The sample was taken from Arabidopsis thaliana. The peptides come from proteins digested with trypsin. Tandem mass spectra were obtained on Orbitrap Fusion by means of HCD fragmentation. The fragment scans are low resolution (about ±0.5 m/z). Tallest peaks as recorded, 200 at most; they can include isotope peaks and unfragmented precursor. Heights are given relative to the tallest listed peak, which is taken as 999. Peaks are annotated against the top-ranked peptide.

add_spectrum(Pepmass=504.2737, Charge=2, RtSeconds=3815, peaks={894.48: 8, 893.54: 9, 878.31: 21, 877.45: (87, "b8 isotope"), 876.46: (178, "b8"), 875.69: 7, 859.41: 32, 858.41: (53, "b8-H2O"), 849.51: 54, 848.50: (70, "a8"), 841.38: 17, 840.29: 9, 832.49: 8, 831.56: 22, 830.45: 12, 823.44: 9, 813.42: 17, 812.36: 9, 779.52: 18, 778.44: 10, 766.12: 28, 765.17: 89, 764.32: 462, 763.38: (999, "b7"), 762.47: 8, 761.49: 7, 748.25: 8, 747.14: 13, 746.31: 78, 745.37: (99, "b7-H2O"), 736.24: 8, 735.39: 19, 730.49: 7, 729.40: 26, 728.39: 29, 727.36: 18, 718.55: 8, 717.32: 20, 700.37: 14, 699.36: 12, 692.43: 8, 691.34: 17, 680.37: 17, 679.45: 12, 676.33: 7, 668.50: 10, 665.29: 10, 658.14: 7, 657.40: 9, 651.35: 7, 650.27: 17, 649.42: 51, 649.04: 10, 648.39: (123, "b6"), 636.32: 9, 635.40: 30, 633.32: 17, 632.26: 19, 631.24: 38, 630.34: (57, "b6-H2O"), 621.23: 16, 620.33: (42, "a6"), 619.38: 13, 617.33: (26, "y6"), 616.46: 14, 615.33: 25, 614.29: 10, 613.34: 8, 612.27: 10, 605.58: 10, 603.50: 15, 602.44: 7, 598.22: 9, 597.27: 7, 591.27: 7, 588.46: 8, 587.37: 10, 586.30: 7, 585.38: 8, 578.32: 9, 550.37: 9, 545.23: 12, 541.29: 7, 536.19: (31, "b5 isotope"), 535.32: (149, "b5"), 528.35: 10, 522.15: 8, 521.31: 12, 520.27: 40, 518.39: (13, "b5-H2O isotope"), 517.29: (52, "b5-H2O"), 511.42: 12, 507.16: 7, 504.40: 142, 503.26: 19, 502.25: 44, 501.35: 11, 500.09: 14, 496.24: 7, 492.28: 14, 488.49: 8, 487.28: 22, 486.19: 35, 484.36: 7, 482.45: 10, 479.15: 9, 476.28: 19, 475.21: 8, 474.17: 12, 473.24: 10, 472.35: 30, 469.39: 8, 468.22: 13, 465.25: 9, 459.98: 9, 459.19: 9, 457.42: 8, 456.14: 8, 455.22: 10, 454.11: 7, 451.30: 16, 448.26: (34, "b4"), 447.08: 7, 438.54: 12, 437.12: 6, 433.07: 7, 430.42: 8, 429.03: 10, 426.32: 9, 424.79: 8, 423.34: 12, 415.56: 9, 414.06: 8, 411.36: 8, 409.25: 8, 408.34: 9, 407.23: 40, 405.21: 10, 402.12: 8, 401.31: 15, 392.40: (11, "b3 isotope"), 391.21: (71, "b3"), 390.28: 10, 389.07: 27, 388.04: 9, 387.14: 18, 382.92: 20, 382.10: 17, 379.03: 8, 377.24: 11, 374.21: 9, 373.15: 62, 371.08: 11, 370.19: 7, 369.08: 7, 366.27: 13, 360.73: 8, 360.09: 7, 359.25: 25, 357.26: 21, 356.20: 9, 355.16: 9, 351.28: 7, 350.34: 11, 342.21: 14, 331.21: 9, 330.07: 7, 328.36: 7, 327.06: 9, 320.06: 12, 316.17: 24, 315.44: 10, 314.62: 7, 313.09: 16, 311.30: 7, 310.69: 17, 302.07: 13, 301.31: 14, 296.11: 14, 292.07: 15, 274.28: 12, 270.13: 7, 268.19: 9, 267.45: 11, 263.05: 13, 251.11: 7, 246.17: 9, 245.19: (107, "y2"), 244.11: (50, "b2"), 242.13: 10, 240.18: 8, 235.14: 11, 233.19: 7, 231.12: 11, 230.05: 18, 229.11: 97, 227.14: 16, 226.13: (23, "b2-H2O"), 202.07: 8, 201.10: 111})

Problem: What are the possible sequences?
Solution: KDFGSIDIL
ID confidence: confident, 99%

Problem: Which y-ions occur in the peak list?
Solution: y2 and y6.

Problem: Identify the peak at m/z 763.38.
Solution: For m/z 763.38, the assignment is b7: the first 7 residues (KDFGSID), charge 1+.

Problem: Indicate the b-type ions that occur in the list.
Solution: b2, b3, b4, b5, b6, b7 and b8.

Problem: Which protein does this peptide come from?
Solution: Enoyl-[acyl-carrier-protein] reductase [NADH], chloroplastic (MOD1, Q9SLA8), residues 201 to 209; number of other genes with the same peptide: 1.